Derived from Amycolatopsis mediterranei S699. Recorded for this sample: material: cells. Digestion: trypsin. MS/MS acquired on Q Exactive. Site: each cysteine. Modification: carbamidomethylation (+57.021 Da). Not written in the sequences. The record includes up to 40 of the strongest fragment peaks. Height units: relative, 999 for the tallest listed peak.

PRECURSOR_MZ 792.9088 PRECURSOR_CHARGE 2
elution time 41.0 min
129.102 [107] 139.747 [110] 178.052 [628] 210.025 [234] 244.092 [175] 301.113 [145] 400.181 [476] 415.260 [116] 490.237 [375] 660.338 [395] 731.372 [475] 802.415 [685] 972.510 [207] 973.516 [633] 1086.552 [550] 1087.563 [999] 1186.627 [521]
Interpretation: GVDGAVNGLAAGLGGGSGR
Probability: 90%
PTMs: none
Elemental formula: C64H109N23O24
Calculated monoisotopic mass: 1583.8016 Da
Bonds covered: 7 of 18
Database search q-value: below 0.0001
Precursor neutral mass: 1583.803 Da
Order not shown by the fragments: G1-A5, G8-L9, G12-L13, G14-R19
Peak identities:
129.102 [107](a2+) 139.747 [110](n/a) 178.052 [628](n/a) 210.025 [234](n/a) 244.092 [175](DGA internal) 301.113 [145](n/a) 400.181 [476](b5+) 415.260 [116](n/a) 490.237 [375](y6+) 660.338 [395](y8+) 731.372 [475](y9+) 802.415 [685](y10+) 972.510 [207](y12+) 973.516 [633](n/a) 1086.552 [550](y13+) 1087.563 [999](n/a) 1186.627 [521](n/a)